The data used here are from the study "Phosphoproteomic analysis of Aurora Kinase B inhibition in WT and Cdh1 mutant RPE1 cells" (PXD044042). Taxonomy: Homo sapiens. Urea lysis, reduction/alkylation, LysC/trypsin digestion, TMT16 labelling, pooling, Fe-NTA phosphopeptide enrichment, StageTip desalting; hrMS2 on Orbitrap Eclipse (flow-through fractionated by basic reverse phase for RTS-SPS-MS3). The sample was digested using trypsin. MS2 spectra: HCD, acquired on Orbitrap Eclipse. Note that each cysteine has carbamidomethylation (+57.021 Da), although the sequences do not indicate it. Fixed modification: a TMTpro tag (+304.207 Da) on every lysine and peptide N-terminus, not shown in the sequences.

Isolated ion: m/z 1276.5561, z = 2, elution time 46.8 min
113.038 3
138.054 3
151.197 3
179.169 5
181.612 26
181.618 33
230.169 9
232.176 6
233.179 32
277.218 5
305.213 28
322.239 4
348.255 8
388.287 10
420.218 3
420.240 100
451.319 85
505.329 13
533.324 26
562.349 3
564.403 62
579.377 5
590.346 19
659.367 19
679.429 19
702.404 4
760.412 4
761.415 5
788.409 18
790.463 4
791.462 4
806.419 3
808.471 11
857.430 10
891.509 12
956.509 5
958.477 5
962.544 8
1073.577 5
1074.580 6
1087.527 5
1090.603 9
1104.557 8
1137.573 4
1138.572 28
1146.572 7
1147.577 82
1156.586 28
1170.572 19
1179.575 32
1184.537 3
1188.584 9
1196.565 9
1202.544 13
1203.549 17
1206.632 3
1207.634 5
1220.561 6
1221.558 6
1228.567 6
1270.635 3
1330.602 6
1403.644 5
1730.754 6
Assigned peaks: 420.240 -> b1, 451.319 -> y1, 564.403 -> y2, 305.213 -> whole tag, 533.324 -> b2, 659.367 -> b4-H2O, 679.429 -> y3, 590.346 -> b3, 788.409 -> b5-H2O, 505.329 -> a2, 891.509 -> y5-CH4SO, 808.471 -> y4, 1090.603 -> y7-CH4SO, 962.544 -> y6-CH4SO, 790.463 -> y4-H2O, 1137.573 -> y7-NH3, 806.419 -> b5, 562.349 -> a3
Sequence: DIGSES(+79.97)T(+79.97)EDQAM(+15.99)EDIK (prob. 65%); or DIGS(+79.97)ES(+79.97)TEDQAM(+15.99)EDIK (prob. 20%); or DIGS(+79.97)EST(+79.97)EDQAM(+15.99)EDIK (prob. 15%)
Same sequence; the site is what is uncertain.
Protein: Alpha-S1-casein (CSN1S1, P02662)
Protein's organism: Bos taurus
Measured neutral mass: 2551.098 Da